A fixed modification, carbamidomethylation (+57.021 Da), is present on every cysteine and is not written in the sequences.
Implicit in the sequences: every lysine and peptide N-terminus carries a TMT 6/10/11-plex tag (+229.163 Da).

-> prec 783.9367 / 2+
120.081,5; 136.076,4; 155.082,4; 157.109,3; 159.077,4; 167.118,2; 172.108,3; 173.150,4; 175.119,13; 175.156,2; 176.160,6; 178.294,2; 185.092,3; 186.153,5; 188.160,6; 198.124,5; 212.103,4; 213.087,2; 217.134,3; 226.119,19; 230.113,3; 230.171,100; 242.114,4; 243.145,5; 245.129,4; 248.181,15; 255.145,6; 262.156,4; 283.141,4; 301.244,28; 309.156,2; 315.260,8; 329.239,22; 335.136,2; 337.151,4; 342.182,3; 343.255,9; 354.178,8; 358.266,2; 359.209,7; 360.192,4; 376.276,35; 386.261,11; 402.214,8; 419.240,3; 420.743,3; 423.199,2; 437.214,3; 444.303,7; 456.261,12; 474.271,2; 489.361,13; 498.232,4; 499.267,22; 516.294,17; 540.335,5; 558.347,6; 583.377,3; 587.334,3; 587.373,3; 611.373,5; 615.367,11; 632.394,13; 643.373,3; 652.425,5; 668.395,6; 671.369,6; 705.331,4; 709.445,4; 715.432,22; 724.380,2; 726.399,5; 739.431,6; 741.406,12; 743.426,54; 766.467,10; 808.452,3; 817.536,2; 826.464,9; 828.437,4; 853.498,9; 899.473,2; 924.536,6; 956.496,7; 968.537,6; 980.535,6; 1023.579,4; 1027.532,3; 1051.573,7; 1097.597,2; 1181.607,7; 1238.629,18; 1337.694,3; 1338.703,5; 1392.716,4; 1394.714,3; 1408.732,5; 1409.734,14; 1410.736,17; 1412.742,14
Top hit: VGPGAGASPGAPPFR
Reliability: 99%
Calculated monoisotopic mass: 1565.8517 Da | Mass error: +4.5 ppm | Share of listed intensity explained: 46% | Bond coverage: 11 of 14 | Protein: Gem-associated protein 5 (Gemin5, Q8BX17) | Location: 41-55 | Organism: Mus musculus | Neutral mass: 1565.859 Da
Ion assignments: 230.171 (whole tag); 301.244 (a1); 499.267 (y4-NH3); 329.239 (b1); 226.119 (PGA internal); 1238.629 (y14); 516.294 (y4); 175.119 (y1); 741.406 (y7); 386.261 (b2); 826.464 (b8); 402.214 (y3-NH3); 354.178 (PGAGA internal); 1051.573 (b11); 956.496 (y10); 1181.607 (y13); 980.535 (b10); 739.431 (b7); 668.395 (b6); 120.081 (immonium F); 540.335 (b4); 611.373 (b5); 242.114 (SPG internal); 1023.579 (a11); 212.103 (GPG internal); 283.141 (GPGA internal); 828.437 (y8); 808.452 (b8-H2O); 342.182 (PPF internal); 419.240 (y3); 587.334 (y5); 1027.532 (y11); 157.109 (y1-H2O); 583.377 (a5); 358.266 (a2); 899.473 (y9); 724.380 (y7-NH3)

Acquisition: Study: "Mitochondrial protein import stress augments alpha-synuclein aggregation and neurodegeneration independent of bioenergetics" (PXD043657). The biological source of the sample is Mus musculus. Sample conditions: material: spinal cord, Triton X-100 insoluble fraction; extract: 0.5% Triton X-100 insoluble fraction. Peptides were generated by digestion with trypsin. Spectra were acquired on Orbitrap Fusion Lumos.